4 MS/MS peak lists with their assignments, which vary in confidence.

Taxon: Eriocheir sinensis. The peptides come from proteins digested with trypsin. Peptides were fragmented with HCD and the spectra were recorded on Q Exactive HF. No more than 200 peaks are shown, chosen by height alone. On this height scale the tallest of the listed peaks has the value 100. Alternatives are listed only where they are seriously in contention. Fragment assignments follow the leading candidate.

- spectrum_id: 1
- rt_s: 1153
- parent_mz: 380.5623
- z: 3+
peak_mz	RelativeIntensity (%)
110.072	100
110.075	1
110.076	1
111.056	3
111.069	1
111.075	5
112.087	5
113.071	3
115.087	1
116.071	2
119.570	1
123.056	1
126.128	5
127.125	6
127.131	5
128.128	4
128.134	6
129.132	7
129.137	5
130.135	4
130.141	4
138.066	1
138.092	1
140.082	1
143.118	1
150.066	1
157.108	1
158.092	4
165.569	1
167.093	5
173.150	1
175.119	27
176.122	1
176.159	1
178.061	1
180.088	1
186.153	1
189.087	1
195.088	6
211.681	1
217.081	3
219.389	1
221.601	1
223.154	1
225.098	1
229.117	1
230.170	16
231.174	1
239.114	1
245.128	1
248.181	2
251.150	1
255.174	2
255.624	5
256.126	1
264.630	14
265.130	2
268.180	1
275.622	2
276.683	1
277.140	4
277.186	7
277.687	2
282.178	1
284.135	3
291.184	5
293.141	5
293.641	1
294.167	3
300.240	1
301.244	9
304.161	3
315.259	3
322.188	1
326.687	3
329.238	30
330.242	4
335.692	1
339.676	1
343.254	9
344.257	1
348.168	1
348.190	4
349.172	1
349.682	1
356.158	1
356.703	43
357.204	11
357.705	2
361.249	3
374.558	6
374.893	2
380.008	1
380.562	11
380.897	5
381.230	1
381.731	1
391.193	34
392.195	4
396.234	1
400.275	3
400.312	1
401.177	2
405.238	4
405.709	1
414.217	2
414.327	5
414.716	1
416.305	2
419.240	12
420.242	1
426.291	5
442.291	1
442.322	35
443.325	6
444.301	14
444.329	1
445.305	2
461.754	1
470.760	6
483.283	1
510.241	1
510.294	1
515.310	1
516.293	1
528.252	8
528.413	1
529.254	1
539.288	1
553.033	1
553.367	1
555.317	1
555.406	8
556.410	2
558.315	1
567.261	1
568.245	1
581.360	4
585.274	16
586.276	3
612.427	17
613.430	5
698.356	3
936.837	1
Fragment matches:
y1: 175.119
y2: 304.161
y3: 391.193
y4: 528.252
y4++: 264.630
y5: 585.274
y5++: 293.141
y6: 698.356
y6++: 349.682
b1: 329.238
b2: 442.322
b3: 555.406
b4: 612.427
b7++: 483.283
y1-H2O: 157.108
y1-NH3: 158.092
y4-H2O: 510.241
y4-H2O++: 255.624
y5-H2O: 567.261
y5-NH3: 568.245
y5-H2O++: 284.135
a1: 301.244
a2: 414.327
p-H2O+++: 374.558
p+++: 380.562
internal-GH-CO: 167.093
internal-SE-CO: 189.087
internal-GH: 195.088
internal-SE: 217.081
internal-HS: 225.098
H immonium: 110.072
R-NH3 immonium: 112.087
cleaved tag: 230.170
reporter ion: 126.128
reporter ion: 127.125
reporter ion: 127.131
reporter ion: 128.128
reporter ion: 128.134
reporter ion: 129.132
reporter ion: 129.137
reporter ion: 130.135
reporter ion: 130.141
y1 M+1: 176.122
cleaved tag M+1: 231.174
y4-H2O++ M+1: 256.126
y4++ M+1: 265.130
y5++ M+1: 293.641
b1 M+1: 330.242
p-H2O+++ M+1: 374.893
p+++ M+1: 380.897
p+++ M+2: 381.230
y3 M+1: 392.195
b2 M+1: 443.325
b2 M+2: 444.329
y4 M+1: 529.254
b3 M+1: 556.410
y5 M+1: 586.276
b4 M+1: 613.430
Interpretation: (tmt)-VILGHSER
Estimated confidence: high, 99%

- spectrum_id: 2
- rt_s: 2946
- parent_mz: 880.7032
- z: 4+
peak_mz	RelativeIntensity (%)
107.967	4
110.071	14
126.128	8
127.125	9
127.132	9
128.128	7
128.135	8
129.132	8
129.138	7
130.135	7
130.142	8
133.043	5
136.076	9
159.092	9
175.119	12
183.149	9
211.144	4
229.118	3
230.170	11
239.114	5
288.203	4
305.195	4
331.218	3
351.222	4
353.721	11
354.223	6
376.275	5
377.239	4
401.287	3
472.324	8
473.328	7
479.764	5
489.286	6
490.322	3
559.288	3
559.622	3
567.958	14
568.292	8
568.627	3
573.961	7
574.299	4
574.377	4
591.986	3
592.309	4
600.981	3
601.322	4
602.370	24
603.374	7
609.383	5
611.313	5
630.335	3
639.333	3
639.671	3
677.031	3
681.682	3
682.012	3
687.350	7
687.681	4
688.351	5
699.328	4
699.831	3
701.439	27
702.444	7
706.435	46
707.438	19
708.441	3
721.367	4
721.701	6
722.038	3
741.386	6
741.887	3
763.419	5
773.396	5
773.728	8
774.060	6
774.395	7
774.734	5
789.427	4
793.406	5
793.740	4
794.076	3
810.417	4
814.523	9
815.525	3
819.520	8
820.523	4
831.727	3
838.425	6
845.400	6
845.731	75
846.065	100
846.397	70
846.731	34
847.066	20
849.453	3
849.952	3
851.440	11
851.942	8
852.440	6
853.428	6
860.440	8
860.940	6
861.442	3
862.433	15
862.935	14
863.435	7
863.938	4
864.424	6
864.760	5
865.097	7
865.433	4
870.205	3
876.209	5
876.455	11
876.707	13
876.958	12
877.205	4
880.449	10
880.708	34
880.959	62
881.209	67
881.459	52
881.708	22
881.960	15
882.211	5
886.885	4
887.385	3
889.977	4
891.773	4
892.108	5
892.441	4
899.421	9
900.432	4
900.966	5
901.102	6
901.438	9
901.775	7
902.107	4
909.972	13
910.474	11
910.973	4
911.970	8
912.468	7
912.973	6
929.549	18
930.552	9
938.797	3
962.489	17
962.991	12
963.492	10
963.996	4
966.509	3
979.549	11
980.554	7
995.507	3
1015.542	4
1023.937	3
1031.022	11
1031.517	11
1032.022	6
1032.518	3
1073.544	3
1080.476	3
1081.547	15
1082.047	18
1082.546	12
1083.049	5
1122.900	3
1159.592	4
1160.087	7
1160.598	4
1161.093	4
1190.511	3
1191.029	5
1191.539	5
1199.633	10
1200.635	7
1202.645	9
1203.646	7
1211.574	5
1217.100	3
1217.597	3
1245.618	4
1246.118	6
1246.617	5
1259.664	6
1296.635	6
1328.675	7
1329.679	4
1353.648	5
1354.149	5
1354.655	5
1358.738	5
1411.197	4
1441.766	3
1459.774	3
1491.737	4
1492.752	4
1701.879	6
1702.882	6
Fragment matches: no assignments
Interpretation: unknown

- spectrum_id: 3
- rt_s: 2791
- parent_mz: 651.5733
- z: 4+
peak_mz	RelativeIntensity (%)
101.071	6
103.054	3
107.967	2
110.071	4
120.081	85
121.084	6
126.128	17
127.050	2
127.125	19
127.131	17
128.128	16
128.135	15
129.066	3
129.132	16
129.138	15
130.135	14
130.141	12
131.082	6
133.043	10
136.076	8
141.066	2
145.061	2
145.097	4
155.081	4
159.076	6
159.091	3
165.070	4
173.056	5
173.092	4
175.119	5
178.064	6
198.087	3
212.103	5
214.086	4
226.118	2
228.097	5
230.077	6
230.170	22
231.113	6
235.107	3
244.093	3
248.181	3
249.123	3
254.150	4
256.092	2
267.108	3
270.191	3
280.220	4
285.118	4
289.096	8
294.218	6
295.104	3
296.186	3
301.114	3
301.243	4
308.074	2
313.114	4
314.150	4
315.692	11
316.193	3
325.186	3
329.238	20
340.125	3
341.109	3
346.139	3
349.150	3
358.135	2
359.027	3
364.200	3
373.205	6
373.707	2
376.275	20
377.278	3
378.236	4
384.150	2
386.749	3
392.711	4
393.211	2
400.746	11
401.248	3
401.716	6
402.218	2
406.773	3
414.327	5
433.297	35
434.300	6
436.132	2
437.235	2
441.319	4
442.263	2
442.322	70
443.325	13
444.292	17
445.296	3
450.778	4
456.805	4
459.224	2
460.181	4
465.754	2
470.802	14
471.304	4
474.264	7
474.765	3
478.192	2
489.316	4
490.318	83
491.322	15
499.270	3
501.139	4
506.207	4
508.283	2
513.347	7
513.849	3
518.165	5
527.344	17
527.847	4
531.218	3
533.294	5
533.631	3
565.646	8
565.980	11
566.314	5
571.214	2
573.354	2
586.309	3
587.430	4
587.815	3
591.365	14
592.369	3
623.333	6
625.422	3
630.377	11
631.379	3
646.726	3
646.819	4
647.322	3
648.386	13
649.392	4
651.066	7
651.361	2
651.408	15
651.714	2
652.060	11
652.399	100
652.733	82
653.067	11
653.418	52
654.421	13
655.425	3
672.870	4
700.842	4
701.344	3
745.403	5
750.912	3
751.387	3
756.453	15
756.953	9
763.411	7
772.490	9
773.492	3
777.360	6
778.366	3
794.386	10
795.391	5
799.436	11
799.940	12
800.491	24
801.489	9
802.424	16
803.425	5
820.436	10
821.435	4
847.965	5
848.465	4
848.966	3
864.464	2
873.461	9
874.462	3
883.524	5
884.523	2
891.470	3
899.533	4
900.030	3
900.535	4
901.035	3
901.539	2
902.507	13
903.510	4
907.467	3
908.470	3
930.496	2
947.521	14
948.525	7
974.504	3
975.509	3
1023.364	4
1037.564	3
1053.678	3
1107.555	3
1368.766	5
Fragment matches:
y1: 376.275
y2: 433.297
y3: 490.318
y4: 591.365
y4++: 296.186
y5: 648.386
y6: 763.411
y7: 820.436
y8: 891.470
b1: 329.238
b2: 442.322
b4: 653.418
b5: 800.491
b6: 947.521
b7: 1107.555
y4-H2O: 573.354
y5-H2O: 630.377
y5-H2O++: 315.692
y6-H2O: 745.403
y6-H2O++: 373.205
y7-H2O: 802.424
y7-H2O++: 401.716
y8-H2O: 873.461
y8-H2O++: 437.235
y9-H2O: 974.504
b6-CH4SO: 883.524
b6-NH3: 930.496
a1: 301.243
a2: 414.327
a4: 625.422
a5: 772.490
internal-AG: 129.066
internal-GT-CO: 131.082
internal-GT-H2O: 141.066
internal-GD-CO: 145.061
internal-TA-CO: 145.097
internal-TA-H2O: 155.081
internal-GT: 159.076
internal-GD: 173.056
internal-TA: 173.092
internal-PN: 212.103
internal-GGD: 230.077
internal-FT-H2O: 231.113
internal-AGN(deam): 244.093
internal-FT: 249.123
internal-C(cam)Q: 289.096
internal-AGN(deam)G: 301.114
internal-M(ox)C(cam): 308.074
internal-IPN: 325.186
internal-QGGD: 358.135
internal-M(ox)C(cam)Q: 436.132
internal-PNFM(ox): 506.207
Q immonium: 101.071
F immonium: 120.081
C(cam) immonium: 133.043
cleaved tag: 230.170
reporter ion: 126.128
reporter ion: 127.125
reporter ion: 127.131
reporter ion: 128.128
reporter ion: 128.135
reporter ion: 129.132
reporter ion: 129.138
reporter ion: 130.135
reporter ion: 130.141
F immonium M+1: 121.084
y5-H2O++ M+1: 316.193
y6-H2O++ M+1: 373.707
y1 M+1: 377.278
y7-H2O++ M+1: 402.218
y2 M+1: 434.300
b2 M+1: 443.325
y3 M+1: 491.322
y4 M+1: 592.369
y5-H2O M+1: 631.379
y5 M+1: 649.392
b4 M+1: 654.421
b4 M+2: 655.425
a5 M+1: 773.492
b5 M+1: 801.489
y7-H2O M+1: 803.425
y7 M+1: 821.435
y8-H2O M+1: 874.462
b6-CH4SO M+1: 884.523
b6 M+1: 948.525
y9-H2O M+1: 975.509
Interpretation: (tmt)-VIPNFM(ox)C(cam)QGGDFTAGN(deam)GTGGK(tmt)
Estimated confidence: high, 99%

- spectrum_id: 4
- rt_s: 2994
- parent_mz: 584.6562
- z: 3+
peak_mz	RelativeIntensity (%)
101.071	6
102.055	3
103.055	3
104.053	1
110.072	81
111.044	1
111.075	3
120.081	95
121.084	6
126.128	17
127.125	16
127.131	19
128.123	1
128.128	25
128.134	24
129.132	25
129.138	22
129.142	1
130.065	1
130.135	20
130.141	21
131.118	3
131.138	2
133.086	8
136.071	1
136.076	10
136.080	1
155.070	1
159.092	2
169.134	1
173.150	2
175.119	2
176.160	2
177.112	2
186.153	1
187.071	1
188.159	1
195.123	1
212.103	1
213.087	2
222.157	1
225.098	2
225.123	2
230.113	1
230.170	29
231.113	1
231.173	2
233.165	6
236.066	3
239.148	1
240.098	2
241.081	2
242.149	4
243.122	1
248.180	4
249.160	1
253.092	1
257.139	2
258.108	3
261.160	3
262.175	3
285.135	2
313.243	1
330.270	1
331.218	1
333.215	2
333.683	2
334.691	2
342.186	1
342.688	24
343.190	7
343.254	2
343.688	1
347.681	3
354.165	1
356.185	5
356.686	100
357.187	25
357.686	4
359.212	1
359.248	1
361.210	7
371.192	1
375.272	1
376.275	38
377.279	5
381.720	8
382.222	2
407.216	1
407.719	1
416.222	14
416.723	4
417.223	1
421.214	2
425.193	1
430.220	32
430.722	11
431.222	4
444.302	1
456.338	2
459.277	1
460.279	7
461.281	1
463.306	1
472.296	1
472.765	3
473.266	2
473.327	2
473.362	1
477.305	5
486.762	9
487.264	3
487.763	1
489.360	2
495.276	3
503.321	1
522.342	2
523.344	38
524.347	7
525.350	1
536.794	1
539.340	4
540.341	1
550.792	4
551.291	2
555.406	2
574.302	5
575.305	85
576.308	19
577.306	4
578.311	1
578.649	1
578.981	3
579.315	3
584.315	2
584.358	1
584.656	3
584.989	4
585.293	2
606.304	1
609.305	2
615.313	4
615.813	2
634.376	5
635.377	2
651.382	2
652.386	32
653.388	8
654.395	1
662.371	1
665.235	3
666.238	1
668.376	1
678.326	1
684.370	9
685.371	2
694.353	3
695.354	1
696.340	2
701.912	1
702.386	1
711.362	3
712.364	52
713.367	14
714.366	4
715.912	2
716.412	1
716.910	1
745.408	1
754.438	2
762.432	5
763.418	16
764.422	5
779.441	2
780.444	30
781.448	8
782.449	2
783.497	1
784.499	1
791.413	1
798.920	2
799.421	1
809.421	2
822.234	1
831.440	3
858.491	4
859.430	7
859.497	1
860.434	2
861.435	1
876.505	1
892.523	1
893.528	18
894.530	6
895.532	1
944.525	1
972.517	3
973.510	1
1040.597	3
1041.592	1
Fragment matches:
y1: 376.275
y2: 523.344
y2++: 262.175
y3: 652.386
y4: 780.444
y5: 893.528
y6: 1040.597
b1: 361.210
b2: 460.279
b3: 575.305
b4: 712.364
b4++: 356.686
b5: 859.430
b5++: 430.220
b6: 972.517
b6++: 486.762
b7++: 550.792
b8++: 615.313
y1-NH3: 359.248
y3-H2O: 634.376
y4-H2O: 762.432
y4-NH3: 763.418
y4-H2O++: 381.720
y5-NH3: 876.505
b4-H2O: 694.353
b4-H2O++: 347.681
b5-H2O++: 421.214
b8-H2O++: 606.304
a1: 333.215
a4: 684.370
a5: 831.440
a6: 944.525
p-H2O+++: 578.649
p-NH3+++: 578.981
p+++: 584.656
internal-N(deam)H-CO: 225.098
internal-QE-CO: 230.113
internal-FL-CO: 233.165
internal-QE-H2O: 240.098
internal-LQ: 242.149
internal-N(deam)H: 253.092
internal-HF-CO: 257.139
internal-QE: 258.108
internal-FL: 261.160
internal-HF: 285.135
internal-LQE: 371.192
Q immonium: 101.071
E immonium: 102.055
M immonium: 104.053
H immonium: 110.072
F immonium: 120.081
cleaved tag: 230.170
reporter ion: 126.128
reporter ion: 127.125
reporter ion: 127.131
reporter ion: 128.123
reporter ion: 128.128
reporter ion: 128.134
reporter ion: 129.132
reporter ion: 129.138
reporter ion: 129.142
reporter ion: 130.135
reporter ion: 130.141
reporter ion: 131.138
H immonium M+1: 111.075
F immonium M+1: 121.084
cleaved tag M+1: 231.173
b4++ M+1: 357.187
b4++ M+2: 357.686
y1 M+1: 377.279
y4-H2O++ M+1: 382.222
b5++ M+1: 430.722
b5++ M+2: 431.222
b2 M+1: 461.281
b6++ M+1: 487.264
b6++ M+2: 487.763
y2 M+1: 524.347
y2 M+2: 525.350
b7++ M+1: 551.291
b3 M+1: 576.308
p-NH3+++ M+1: 579.315
p+++ M+1: 584.989
b8++ M+1: 615.813
y3-H2O M+1: 635.377
y3 M+1: 653.388
y3 M+2: 654.395
a4 M+1: 685.371
b4-H2O M+1: 695.354
b4 M+1: 713.367
b4 M+2: 714.366
y4-NH3 M+1: 764.422
y4 M+1: 781.448
y4 M+2: 782.449
b5 M+1: 860.434
b5 M+2: 861.435
y5 M+1: 894.530
y5 M+2: 895.532
y6 M+1: 1041.592
Interpretation: (tmt)-MVN(deam)HFLQEFK(tmt)
Estimated confidence: high, 99%